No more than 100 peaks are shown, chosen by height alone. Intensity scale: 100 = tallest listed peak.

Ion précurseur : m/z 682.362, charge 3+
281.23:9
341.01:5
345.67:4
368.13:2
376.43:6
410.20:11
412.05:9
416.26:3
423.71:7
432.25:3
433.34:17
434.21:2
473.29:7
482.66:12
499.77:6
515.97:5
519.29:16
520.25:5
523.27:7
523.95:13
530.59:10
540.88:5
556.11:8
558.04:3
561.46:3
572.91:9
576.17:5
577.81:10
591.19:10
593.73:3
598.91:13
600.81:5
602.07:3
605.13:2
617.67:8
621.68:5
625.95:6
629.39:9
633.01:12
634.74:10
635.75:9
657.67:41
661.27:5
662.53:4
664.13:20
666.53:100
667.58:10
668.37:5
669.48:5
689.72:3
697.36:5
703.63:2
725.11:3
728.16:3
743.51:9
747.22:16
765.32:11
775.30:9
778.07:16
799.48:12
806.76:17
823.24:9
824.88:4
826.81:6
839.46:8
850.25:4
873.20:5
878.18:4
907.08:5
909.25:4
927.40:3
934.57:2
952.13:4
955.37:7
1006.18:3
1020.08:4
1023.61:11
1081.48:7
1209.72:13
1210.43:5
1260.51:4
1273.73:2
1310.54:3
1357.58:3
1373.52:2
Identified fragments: none made
Best hit: not identified
Observed mass: 2044.064 Da

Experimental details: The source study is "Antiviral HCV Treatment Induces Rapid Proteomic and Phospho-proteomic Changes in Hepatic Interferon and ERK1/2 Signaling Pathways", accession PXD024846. Sample species: Homo sapiens. Experimental condition: material: liver biopsy; clinical group: chronic hepatitis C virus infection; treatment: before and after direct-acting antiviral therapy mixed in TMT plex. The measurements were made on Orbitrap Fusion. Expect fragment mass errors of up to 0.5 m/z.